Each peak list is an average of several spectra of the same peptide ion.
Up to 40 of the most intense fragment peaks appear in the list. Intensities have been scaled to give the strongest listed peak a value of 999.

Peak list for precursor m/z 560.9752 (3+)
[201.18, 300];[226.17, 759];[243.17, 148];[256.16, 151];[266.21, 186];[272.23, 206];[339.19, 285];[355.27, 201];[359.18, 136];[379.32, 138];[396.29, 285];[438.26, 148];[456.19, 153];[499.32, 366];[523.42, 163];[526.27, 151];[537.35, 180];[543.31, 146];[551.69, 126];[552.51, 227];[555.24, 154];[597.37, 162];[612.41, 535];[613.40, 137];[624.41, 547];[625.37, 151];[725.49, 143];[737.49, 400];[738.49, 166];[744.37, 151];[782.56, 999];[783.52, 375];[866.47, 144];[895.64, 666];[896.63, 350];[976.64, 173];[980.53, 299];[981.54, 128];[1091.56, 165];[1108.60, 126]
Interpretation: SLATTVQNELTQEL[+6.0201]K - 0.99
Modified residues: a heavy SILAC label on L14 | Calculated monoisotopic mass: 1679.9037 Da | Protein match: Sec-independent protein translocase protein TatB (tatB, P69425) | Position in protein: 41-55 | Order taken from the database: S1-L2, T4-V6, Q12-E13, L14-K15
Peak labels:
[201.18, 300] (b2);[226.17, 759] (unknown);[243.17, 148] (unknown);[256.16, 151] (unknown);[266.21, 186] (y2);[272.23, 206] (b3);[339.19, 285] (unknown);[355.27, 201] (b4-H2O);[359.18, 136] (unknown);[379.32, 138] (unknown);[396.29, 285] (unknown);[438.26, 148] (unknown);[456.19, 153] (b5-H2O);[499.32, 366] (unknown);[523.42, 163] (y4);[526.27, 151] (unknown);[537.35, 180] (unknown);[543.31, 146] (unknown);[551.69, 126] (unknown);[552.51, 227] (unknown);[555.24, 154] (unknown);[597.37, 162] (unknown);[612.41, 535] (unknown);[613.40, 137] (unknown);[624.41, 547] (y5);[625.37, 151] (y5+i);[725.49, 143] (unknown);[737.49, 400] (y6);[738.49, 166] (y6+i);[744.37, 151] (unknown);[782.56, 999] (unknown);[783.52, 375] (unknown);[866.47, 144] (y7);[895.64, 666] (unknown);[896.63, 350] (unknown);[976.64, 173] (unknown);[980.53, 299] (y8);[981.54, 128] (y8+i);[1091.56, 165] (unknown);[1108.60, 126] (y9)

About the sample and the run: Organism of origin: Escherichia coli. Note that fragmentation was by HCD. Fragments were measured at unit resolution, so match them within 0.5 m/z.